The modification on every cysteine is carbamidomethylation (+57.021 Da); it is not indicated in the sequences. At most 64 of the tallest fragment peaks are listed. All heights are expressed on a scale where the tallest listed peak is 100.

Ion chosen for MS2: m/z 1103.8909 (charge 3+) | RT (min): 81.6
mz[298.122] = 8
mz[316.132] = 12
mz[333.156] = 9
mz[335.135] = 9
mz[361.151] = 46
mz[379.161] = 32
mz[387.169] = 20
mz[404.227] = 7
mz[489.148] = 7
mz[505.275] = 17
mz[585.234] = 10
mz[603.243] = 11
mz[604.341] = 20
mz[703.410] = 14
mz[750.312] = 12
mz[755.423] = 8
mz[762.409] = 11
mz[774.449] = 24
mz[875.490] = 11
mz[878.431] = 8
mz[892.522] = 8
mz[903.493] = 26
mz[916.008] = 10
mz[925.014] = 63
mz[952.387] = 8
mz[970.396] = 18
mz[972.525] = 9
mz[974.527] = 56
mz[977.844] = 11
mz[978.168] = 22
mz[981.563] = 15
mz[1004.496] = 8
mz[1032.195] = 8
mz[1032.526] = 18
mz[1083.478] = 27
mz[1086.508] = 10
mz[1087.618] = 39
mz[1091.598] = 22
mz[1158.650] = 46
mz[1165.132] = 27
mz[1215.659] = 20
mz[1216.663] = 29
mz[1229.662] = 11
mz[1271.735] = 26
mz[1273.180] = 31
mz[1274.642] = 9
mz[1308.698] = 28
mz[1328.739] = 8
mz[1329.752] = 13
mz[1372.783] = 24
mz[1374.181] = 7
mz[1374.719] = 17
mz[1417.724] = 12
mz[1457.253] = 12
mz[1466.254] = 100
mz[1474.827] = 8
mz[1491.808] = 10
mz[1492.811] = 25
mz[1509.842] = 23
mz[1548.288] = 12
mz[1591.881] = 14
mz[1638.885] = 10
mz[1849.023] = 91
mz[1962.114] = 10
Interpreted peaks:
404.227  y3
505.275  y4
604.341  y5
703.410  y6
774.449  y7
903.493  y8
974.527  y9
1087.618  y10
1158.650  y11
1271.735  y12
1372.783  y13
1509.842  y14
755.423  y14^2+
1638.885  y15
1849.023  y17
925.014  y17^2+
1962.114  y18
981.563  y18^2+
1091.598  y20^2+
1165.132  y21^2+
1229.662  y22^2+
1273.180  y23^2+
1308.698  y24^2+
1417.724  y26^2+
1466.254  y27^2+
977.844  y27^3+
1032.195  y28^3+
379.161  b3
1492.811  y14-NH3
916.008  y17-H2O^2+
1457.253  y27-H2O^2+
361.151  b3-H2O
298.122  internal-PSM-H2O
316.132  internal-PSM
387.169  internal-PSMA
603.243  internal-PSMASE
978.168  y27^3+ iso1
1032.526  y28^3+ iso1
ID: NTYPSMASEFGYIPLEHTLAIAEAVVTTQR
Chance of being right: 0.99
Elemental formula: C148H229N37O47S; Monoisotopic mass: 3308.6387 Da; Mass error: +3.7 ppm; Matched intensity: 76%; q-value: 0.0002; Protein match: Sulfite reductase [NADPH] hemoprotein beta-component (cysI, Q7N8L5); Position in protein: 265-294; Observed mass: 3308.651 Da

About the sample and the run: The material is from Photorhabdus laumondii. For digestion, trypsin was used. MS used: Q Exactive.